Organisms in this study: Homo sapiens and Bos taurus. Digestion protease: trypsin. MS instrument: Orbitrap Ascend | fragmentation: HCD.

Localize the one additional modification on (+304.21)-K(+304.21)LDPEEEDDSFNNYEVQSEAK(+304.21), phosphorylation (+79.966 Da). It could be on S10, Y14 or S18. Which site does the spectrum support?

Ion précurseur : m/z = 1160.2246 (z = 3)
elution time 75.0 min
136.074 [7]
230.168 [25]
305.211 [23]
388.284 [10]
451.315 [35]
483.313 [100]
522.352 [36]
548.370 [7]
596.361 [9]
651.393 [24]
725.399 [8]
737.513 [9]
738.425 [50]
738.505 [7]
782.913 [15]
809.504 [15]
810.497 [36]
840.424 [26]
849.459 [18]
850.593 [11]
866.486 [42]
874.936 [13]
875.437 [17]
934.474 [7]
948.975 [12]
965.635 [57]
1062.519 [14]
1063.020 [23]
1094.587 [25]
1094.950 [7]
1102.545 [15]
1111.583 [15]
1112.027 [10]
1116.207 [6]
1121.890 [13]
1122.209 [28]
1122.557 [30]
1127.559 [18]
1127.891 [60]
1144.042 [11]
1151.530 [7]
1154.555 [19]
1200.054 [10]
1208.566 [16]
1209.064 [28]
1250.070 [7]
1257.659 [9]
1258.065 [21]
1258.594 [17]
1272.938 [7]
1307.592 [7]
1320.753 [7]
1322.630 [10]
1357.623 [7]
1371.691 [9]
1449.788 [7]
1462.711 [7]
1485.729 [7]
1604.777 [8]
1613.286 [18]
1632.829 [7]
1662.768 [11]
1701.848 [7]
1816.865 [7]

A modification at S10 accounts for y8 at 1257.659, y9 at 1371.691 and y10 at 1485.729, whereas one at Y14 does not. There is a fit between y4 at 738.425, y5 at 866.486 and y7 at 1094.587 and S10, and none between y4 at 738.425, y5 at 866.486 and y7 at 1094.587 and S18. S10 carries the modification: (+304.21)-K(+304.21)LDPEEEDDS(+79.97)FNNYEVQSEAK(+304.21).

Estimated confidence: 99%
Matched peaks: {"b3^2": 483.313, "precursor-H3PO4^3 iso1": 1127.891, "y4": 738.425, "y5": 866.486, "y2": 522.352, "y1": 451.315, "b15-H3PO4^2 iso1": 1209.064, "b9^2": 840.424, "y7": 1094.587, "y3": 651.393, "b13-H3PO4^2 iso1": 1063.020, "intact tag": 305.211, "precursor-NH3^3": 1154.555, "precursor-H3PO4^3": 1127.559, "y5-NH3": 849.459, "b10-H3PO4^2 iso1": 875.437, "b15-H3PO4^2": 1208.566, "b8^2": 782.913, "b13-H3PO4^2": 1062.519, "b10-H3PO4^2": 874.936, "b14-H3PO4^2": 1144.042, "b2": 850.593, "b1": 737.513, "y8": 1257.659, "y9": 1371.691, "b5^2": 596.361, "b7^2": 725.399, "y13-H3PO4": 1816.865, "immonium Y": 136.074, "y10": 1485.729, "b7": 1449.788, "b6": 1320.753}